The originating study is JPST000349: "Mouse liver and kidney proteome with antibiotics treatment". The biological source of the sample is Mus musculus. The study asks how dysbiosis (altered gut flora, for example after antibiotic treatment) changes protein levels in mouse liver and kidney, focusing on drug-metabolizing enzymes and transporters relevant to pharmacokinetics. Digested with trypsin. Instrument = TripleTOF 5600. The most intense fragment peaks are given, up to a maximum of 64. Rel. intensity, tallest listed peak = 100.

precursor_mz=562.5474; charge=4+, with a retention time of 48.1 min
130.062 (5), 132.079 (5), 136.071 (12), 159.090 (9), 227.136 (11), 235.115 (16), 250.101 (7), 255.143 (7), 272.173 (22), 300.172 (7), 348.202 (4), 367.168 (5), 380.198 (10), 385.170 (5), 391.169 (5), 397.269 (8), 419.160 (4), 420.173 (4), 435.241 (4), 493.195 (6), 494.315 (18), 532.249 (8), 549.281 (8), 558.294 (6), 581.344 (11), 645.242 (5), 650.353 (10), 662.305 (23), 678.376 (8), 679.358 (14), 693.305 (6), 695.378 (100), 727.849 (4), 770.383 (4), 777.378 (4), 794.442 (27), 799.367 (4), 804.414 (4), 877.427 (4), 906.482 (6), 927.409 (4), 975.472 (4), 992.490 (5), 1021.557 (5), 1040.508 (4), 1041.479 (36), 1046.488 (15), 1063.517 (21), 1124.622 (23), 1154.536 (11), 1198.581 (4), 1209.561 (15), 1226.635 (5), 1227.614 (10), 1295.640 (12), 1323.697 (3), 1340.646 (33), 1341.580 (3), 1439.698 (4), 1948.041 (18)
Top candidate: WILEHPESAYNLVNSPHLK (90%)
Mods: none
Mass error: +5.4 ppm
Intensity explained: 49%
Bond coverage: 9 of 18
Observed mass: 2246.160 Da
Order taken from the database: W1-I2, L3-H5, P6-S8, Y10-N11, P16-K19
Assignments: y4 494.315, y5 581.344, y6 695.378, y6++ 348.202, y7 794.442, y17 1948.041, b2 300.172, b5 679.358, b8 992.490, b9 1063.517, b11 1340.646, b15++ 877.427, b11-NH3++ 662.305, a2 272.173, precursor-NH3++++ 558.294, int SPHL 435.241, immonium W 159.090